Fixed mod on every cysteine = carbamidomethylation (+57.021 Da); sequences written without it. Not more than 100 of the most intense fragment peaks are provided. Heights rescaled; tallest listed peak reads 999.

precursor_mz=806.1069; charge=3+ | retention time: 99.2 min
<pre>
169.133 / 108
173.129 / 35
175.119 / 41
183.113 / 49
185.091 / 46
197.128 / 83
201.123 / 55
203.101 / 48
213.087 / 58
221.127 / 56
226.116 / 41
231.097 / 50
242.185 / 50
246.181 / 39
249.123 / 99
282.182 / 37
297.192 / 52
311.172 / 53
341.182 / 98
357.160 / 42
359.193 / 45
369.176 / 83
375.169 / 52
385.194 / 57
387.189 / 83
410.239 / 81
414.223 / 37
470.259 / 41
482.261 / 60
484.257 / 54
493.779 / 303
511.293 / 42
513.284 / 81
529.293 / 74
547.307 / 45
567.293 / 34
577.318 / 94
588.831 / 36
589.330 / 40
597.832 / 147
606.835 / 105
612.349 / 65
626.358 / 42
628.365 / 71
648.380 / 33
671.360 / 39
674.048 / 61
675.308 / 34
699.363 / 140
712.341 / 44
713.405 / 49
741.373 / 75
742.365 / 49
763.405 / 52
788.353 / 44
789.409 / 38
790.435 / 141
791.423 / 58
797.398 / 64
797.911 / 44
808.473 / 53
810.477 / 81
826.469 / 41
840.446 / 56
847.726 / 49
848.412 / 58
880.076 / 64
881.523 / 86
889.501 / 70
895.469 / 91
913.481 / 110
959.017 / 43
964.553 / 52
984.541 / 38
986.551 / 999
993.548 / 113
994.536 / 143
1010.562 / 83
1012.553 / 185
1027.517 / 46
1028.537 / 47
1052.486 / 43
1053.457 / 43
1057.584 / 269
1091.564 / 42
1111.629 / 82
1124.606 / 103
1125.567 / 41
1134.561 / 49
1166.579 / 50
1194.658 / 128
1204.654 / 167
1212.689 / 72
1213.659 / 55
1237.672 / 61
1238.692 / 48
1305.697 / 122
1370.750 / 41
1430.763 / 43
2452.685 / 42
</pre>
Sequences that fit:
1. ETGVLKPGMVVTFAPVNVTTEVK, confident
Elemental formula: C109H182N26O33S
Calculated mass: 2415.3083 Da
Precursor neutral mass: 2415.299 Da
Termini: one end was not made by the enzyme
Order taken from the database: E1-T2, G3-V4, P7-M9, N17-V18, T19-E21, V22-K23
Peak annotations:
y2: 246.181
y5: 577.318
y7: 790.435
y8: 889.501
y9: 986.551
y9++: 493.779
y10: 1057.584
y10++: 529.293
y11: 1204.654
y12: 1305.697
y18++: 959.017
b2: 231.097
b4: 387.189
b6: 628.365
b9: 913.481
b10: 1012.553
b11: 1111.629
b12: 1212.689
b12++: 606.835
b14: 1430.763
b2-H2O: 213.087
b4-H2O: 369.176
b5-H2O: 482.261
b9-H2O: 895.469
b10-H2O: 994.536
b11-H2O++: 547.307
b12-H2O: 1194.658
b12-H2O++: 597.832
b13-H2O++: 671.360
a2: 203.101
a4: 359.193
int. PV-CO: 169.133
int. VT-CO: 173.129
int. VT-H2O: 183.113
int. PV: 197.128
int. VT: 201.123
int. TF-CO: 221.127
int. LK: 242.185
int. TF: 249.123
int. PVN: 311.172
int. PVNV: 410.239
int. PGMVV: 484.257

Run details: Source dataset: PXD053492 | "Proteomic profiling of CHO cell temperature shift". The sample was sourced from Cricetulus griseus. The sample: strain: CHO-K1 (monoclonal antibody producing); material: cells; medium: SFM-II; treatment: 37 °C (no shift). Enzyme used for proteolysis: trypsin. Precursors were fragmented using HCD; instrument: Orbitrap Eclipse.